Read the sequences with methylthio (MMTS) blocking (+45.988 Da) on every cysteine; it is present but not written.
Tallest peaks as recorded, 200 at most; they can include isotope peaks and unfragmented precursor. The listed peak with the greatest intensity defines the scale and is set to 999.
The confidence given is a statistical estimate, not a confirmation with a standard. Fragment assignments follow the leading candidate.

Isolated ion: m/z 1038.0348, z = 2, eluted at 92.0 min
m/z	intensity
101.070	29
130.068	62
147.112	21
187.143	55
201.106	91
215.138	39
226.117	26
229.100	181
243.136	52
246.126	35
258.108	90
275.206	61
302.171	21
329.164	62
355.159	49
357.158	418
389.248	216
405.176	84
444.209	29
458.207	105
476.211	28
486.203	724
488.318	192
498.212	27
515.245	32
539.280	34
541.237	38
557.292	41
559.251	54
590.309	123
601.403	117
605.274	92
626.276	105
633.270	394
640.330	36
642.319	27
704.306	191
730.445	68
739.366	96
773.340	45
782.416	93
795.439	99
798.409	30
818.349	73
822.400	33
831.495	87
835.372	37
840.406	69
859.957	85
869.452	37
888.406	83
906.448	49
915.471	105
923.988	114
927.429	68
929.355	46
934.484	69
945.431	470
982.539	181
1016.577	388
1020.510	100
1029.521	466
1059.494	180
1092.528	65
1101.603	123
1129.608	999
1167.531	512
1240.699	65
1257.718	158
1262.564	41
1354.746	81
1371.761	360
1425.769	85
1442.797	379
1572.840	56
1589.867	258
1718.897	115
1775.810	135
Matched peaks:
b4 486.203
precursor-NH3 2+ 1029.521
b3 357.158
b5 633.270
y9 1016.577
y13 1442.797
y12 1371.761
y14 1589.867
y3 389.248
y4 488.318
b6 704.306
b2 229.100
b9 1059.494
y11 1257.718
y5 601.403
y15 1718.897
y16 2+ 923.988
y16-NH3 2+ 915.471
a4 458.207
y14 2+ 795.439
a5 605.274
a2 201.106
internal QE 258.108
y7 831.495
y13-NH3 1425.769
y15 2+ 859.957
internal QEF 405.176
y12-NH3 1354.746
b7 818.349
y6 730.445
y11-NH3 1240.699
a3 329.164
a1 130.068
y2 275.206
y14-NH3 1572.840
internal EI 243.136
internal EI-CO 215.138
imm(Q) 101.070
internal AQEF 476.211
y1 147.112
Assignment: (+26)-MAQEFANQLANTEIVNKK
How sure: 90%
Theoretical neutral mass: 2074.0517 Da
Error: +1.6 ppm
Explained intensity: 61%
Residues the ladder does not order: M1-A2, Q8-L9, A10-N11

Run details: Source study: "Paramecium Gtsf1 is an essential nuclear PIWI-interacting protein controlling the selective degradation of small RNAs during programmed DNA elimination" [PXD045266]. The sample was sourced from Paramecium triaurelia. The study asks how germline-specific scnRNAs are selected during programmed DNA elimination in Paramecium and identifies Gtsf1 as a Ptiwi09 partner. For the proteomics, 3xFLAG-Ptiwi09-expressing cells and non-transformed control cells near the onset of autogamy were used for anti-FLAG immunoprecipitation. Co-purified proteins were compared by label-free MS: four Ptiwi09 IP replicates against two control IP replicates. Recorded for this sample: strain: 51; material: whole cells; time: about 1.5 h before onset of autogamy; extract: anti-FLAG immunoprecipitation. Proteolytic enzyme: trypsin. Mass spectrometer used: LTQ Orbitrap Elite.